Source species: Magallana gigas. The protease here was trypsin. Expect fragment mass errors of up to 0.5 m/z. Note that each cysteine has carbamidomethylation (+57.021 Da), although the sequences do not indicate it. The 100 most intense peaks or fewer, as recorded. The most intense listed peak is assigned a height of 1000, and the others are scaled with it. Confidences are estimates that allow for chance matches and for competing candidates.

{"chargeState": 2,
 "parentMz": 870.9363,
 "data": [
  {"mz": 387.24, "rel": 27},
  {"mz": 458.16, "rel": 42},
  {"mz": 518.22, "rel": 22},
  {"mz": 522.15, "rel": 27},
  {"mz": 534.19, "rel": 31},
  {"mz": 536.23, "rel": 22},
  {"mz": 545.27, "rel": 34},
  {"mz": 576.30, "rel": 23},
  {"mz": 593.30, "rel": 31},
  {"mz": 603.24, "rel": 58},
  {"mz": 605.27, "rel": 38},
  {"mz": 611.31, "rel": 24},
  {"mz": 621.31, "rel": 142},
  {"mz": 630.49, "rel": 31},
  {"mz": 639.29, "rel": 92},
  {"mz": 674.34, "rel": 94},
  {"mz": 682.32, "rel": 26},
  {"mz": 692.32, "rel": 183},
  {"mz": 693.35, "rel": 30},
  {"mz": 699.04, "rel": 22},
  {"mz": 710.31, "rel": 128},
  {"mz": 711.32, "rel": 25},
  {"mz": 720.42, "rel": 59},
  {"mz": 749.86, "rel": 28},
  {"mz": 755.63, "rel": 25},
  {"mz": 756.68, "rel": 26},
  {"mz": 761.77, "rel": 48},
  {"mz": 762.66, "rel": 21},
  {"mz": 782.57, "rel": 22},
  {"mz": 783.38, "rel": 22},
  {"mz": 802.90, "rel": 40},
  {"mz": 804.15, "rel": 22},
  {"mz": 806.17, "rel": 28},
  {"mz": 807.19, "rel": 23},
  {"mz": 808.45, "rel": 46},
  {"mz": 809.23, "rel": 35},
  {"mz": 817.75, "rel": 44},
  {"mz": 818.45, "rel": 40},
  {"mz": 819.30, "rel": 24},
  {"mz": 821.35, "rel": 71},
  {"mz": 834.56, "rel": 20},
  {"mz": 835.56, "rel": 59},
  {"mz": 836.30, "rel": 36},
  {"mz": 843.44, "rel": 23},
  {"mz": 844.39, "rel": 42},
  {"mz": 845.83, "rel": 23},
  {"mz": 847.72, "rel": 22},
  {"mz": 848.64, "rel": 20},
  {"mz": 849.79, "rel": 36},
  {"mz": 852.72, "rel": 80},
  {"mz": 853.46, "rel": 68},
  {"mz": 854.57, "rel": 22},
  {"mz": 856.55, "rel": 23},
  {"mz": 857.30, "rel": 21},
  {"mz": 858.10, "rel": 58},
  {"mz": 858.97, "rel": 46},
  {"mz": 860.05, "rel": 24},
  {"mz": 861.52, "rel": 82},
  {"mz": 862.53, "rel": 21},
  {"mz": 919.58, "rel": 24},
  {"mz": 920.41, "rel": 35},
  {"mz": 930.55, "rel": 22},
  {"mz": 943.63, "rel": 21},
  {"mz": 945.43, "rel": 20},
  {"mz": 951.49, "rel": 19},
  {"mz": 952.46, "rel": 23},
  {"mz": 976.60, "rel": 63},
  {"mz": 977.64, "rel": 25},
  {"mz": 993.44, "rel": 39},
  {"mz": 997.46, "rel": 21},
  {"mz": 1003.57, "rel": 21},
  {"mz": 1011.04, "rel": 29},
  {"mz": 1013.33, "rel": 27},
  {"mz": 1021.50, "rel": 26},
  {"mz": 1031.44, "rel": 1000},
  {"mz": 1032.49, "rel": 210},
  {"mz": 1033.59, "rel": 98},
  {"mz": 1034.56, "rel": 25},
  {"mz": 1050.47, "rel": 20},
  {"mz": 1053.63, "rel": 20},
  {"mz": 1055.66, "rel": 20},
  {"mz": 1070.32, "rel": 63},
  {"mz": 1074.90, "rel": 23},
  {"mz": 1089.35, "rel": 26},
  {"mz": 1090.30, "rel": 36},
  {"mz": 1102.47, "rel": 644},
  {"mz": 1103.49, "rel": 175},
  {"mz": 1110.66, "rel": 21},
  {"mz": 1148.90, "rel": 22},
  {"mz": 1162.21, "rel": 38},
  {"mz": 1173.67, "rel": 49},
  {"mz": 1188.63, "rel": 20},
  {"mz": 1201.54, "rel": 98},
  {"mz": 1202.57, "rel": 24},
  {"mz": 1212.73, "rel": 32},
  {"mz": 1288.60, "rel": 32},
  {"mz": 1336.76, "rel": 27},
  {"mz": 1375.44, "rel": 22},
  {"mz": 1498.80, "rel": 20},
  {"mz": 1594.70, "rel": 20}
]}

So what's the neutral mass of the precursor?
Neutral mass: 1739.858 Da; formula: (m/z − 1.00728) × 2.

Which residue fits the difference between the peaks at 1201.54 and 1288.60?
Spacing 87.06 -> serine (S), residue mass 87.03.

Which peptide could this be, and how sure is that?
AFFSSVAPLTSDELEK
Est. probability: 0.99

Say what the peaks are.
518.22 = y4 | 522.15 = b5-H2O | 611.31 = a6 | 621.31 = b6-H2O | 639.29 = b6 | 682.32 = a7 | 692.32 = b7-H2O | 693.35 = b7-H2O M+1 | 710.31 = b7 | 711.32 = b7 M+1 | 720.42 = y6 | 821.35 = y7 | 861.52 = p-H2O^2+ | 920.41 = b9 | 1003.57 = b10-H2O | 1021.50 = b10 | 1031.44 = y9 | 1032.49 = y9 M+1 | 1102.47 = y10 | 1103.49 = y10 M+1 | 1201.54 = y11 | 1202.57 = y11 M+1 | 1288.60 = y12 | 1594.70 = b15